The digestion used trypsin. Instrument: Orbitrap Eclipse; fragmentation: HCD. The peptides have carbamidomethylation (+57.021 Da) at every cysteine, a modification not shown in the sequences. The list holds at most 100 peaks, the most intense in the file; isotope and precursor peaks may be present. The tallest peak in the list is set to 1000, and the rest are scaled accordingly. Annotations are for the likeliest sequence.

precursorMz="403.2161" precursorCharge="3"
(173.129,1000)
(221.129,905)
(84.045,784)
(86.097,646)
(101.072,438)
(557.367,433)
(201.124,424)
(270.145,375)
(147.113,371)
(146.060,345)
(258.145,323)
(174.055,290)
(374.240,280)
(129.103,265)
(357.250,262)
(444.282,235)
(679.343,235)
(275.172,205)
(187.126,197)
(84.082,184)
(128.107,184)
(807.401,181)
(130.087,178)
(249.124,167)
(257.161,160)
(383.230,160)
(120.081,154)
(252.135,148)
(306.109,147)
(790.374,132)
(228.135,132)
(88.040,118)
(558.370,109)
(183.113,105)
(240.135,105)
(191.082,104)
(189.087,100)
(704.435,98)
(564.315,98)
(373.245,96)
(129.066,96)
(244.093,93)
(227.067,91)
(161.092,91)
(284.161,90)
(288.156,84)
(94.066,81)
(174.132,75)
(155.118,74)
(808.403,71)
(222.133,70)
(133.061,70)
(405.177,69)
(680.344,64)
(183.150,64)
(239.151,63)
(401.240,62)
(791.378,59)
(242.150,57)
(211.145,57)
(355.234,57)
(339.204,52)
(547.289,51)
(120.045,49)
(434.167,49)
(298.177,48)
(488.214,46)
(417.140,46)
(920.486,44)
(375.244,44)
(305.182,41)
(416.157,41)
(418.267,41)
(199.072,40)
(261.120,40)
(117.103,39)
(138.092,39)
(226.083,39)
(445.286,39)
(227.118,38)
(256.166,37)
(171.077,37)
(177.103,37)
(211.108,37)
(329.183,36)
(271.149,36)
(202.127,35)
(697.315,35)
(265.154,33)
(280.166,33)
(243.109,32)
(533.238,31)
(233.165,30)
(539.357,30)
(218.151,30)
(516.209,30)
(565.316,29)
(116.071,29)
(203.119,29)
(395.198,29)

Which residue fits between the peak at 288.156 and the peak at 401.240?
A difference of 113.084 is observed; it matches leucine or isoleucine (L/I), residue mass 113.084.

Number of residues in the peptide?
Length: 10 residues.

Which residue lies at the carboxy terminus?
The residue is lysine (K).

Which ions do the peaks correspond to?
147.113 is y1 +K; 275.172 is y2 +Q; 138.092 is y2++; 374.240 is y3 +V; 564.315 is y4 +W(kyn); 679.343 is y5 +D; 807.401 is y6 +Q; 920.486 is y7 +I; 201.124 is b2 +VT; 288.156 is b3 +S; 401.240 is b4 +I; 129.103 is y1-H2O; 130.087 is y1-NH3; 257.161 is y2-H2O; 258.145 is y2-NH3; 547.289 is y4-NH3; 790.374 is y6-NH3; 395.198 is y6-H2O++; 183.113 is b2-H2O; 270.145 is b3-H2O; 383.230 is b4-H2O; 173.129 is a2; 373.245 is a4; 329.183 is internal SIQ; 405.177 is internal DW(kyn)V; 434.167 is internal QDW(kyn); 533.238 is internal QDW(kyn)V; 84.045 is imm Q-NH3; 84.082 is imm K-NH3; 86.097 is imm L/I; 88.040 is imm D; 101.072 is imm Q; 174.132 is a2 isotope; 202.127 is b2 isotope; 271.149 is b3-H2O isotope; 375.244 is y3 isotope; 565.316 is y4 isotope; 680.344 is y5 isotope; 791.378 is y6-NH3 isotope; 808.403 is y6 isotope

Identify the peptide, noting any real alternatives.
VTSIQDW(kyn)VQK, probability 90%

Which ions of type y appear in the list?
y1, y2, y3, y4, y5, y6 and y7.

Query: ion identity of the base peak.
The peak at m/z 173.129 is the ion a2, which here means the first 2 residues (VT), charge 1+, minus CO.

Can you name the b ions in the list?
b2, b3 and b4.